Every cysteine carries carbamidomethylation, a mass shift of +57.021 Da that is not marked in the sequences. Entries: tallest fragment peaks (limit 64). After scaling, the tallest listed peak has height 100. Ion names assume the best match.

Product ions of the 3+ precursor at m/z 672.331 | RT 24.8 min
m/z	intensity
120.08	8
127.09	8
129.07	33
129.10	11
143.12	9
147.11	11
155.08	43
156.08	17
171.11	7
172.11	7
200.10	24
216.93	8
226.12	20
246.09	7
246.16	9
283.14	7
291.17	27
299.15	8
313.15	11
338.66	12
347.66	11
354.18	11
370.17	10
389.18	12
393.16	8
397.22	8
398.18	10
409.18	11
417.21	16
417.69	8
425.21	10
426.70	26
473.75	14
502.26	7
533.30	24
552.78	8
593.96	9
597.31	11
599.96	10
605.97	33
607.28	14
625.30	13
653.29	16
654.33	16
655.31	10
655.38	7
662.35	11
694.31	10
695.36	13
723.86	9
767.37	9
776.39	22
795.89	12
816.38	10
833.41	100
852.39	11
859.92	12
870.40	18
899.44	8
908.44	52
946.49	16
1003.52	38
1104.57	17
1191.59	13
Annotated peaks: y1 +K (147.11), y3 +GS (291.17), y4 +K(+114.04) (533.30), y5 +E (662.35), y6 +N (776.39), y7 +G (833.41), y7^2+ (417.21), y8 +L (946.49), y8^2+ (473.75), y9 +G (1003.52), y9^2+ (502.26), y10 +T (1104.57), y10^2+ (552.78), y11 +S (1191.59), y13^2+ +PT (695.36), y14^2+ +G (723.86), y15^2+ +S (767.37), y16^2+ +G (795.89), y18^2+ +GA (859.92), y19^2+ +P (908.44), y19^3+ (605.97), b2 +AG (129.07), b3 +A (200.10), b5 +PG (354.18), b6 +A (425.21), y1-H2O (129.10), y7-NH3 (816.38), y19-H2O^2+ (899.44), a3 (172.11), a6 (397.22), int PG-CO (127.09), int GL-CO (143.12), int PG (155.08), int GL (171.11), int GAP (226.12), int GAPG (283.14), int PGAGS (370.17)
Sequence: AGAPGAGSGPTSTGLGNEK(+114.04)GSK
Confidence in the match: confident, 99%
Competing matches: -
Mods: a diglycine remnant of ubiquitin on K19
Matched intensity: 69%
Cleavages seen: 18 of 21

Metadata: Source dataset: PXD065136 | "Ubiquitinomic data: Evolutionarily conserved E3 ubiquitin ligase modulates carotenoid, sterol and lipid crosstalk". The sample is from Phaffia rhodozyma. Experimental condition: strain: CBS 6938; material: cells; time: 12 h culture; extract: K-ε-GG ubiquitin remnant peptide enrichment. Proteolytic enzyme: trypsin. Spectra from Q Exactive HF-X, fragmentation method HCD.